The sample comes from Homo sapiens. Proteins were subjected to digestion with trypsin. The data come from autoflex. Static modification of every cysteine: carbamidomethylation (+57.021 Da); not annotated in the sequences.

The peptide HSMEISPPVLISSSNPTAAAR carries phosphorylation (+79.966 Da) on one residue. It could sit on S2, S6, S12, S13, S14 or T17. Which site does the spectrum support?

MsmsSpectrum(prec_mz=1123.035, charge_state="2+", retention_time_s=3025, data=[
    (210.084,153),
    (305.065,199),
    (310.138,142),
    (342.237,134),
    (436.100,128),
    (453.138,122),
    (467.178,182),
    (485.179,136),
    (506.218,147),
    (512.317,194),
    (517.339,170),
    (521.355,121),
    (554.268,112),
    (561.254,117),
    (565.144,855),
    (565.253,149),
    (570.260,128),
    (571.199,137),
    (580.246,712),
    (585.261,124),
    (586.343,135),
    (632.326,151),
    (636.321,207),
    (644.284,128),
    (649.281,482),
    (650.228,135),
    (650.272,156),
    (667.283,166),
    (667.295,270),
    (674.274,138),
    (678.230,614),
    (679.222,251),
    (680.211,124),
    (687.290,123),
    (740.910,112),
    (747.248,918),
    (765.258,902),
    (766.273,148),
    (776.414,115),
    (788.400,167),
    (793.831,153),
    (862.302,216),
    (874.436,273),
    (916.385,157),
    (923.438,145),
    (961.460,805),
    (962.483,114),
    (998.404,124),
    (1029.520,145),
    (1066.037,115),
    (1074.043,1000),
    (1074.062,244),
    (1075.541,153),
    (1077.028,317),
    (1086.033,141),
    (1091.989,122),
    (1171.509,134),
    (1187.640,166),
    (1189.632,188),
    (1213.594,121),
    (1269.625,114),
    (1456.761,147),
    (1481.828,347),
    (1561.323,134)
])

For b2+ at 305.065, b4+ at 565.144 and b5+ at 678.230, S2 gives a match and placement on S6 gives none. There is a fit between b4+ at 565.144, b6+ at 765.258 and y10+ at 961.460 and S2, and none between b4+ at 565.144, b6+ at 765.258 and y10+ at 961.460 and S12. b4+ at 565.144, b6+ at 765.258 and y10+ at 961.460 can be matched with the modification on S2, but not with it on S13. Result: site S2, HS(+79.97)MEISPPVLISSSNPTAAAR.

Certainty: very strong, 99%
Explained peaks: prec-H3PO4++ at 1074.043, b6-H2O+ at 747.248, b6+ at 765.258, b4+ at 565.144, y10+ at 961.460, b5-H3PO4+ at 580.246, b5+ at 678.230, y9+ at 874.436, b7+ at 862.302, b2+ at 305.065, b4-H3PO4+ at 467.178, b6-H3PO4+ at 667.283, y12+ at 1187.640, a5+ at 650.228, b10+ at 1171.509, b3+ at 436.100, y19-NH3++ at 962.483, y15++ at 740.910